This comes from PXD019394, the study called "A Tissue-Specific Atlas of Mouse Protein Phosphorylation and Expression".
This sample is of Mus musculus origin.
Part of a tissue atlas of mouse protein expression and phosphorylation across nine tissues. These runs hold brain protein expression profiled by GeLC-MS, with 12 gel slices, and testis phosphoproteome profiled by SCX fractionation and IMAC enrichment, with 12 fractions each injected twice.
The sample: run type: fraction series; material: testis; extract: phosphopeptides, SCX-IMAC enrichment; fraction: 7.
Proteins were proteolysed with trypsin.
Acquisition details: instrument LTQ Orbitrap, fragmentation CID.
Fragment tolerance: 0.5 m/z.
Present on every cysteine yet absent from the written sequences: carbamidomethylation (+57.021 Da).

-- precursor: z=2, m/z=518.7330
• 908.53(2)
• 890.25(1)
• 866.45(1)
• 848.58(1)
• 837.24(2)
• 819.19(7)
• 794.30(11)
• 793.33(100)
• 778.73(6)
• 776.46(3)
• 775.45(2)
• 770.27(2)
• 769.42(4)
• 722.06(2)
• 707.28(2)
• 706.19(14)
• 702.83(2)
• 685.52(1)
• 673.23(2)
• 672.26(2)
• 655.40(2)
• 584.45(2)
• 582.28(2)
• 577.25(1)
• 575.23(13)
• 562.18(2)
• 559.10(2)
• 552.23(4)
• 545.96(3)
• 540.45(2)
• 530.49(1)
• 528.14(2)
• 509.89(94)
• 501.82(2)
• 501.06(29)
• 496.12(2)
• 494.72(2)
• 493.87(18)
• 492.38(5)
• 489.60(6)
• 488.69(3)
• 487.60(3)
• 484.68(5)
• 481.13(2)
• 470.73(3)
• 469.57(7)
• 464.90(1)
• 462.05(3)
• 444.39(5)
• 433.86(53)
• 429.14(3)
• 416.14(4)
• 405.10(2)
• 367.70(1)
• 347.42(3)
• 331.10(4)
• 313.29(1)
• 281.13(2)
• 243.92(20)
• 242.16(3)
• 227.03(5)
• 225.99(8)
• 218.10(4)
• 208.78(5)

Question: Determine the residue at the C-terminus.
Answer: Lysine [K].

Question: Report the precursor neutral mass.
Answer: 1035.451 Da, obtained as 2 × (m/z − 1.00728).

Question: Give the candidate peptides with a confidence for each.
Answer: DQSMDLEAK (prob. 99%)

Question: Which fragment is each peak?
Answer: y2 (218.10) | b2-H2O (225.99) | b2 (243.92) | b3 (331.10) | b4 (462.05) | parent-H2O^2 (509.89) | y5 (575.23) | y6 (706.19) | y6+i (707.28) | y7 (793.33) | y7+i (794.30) | b7 (819.19)

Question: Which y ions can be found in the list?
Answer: y2, y5, y6 and y7.

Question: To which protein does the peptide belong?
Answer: Espin (Espn, Q9ET47), residues 340 to 348; number of other genes with the same peptide: 1.

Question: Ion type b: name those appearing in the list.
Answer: b2, b3, b4 and b7.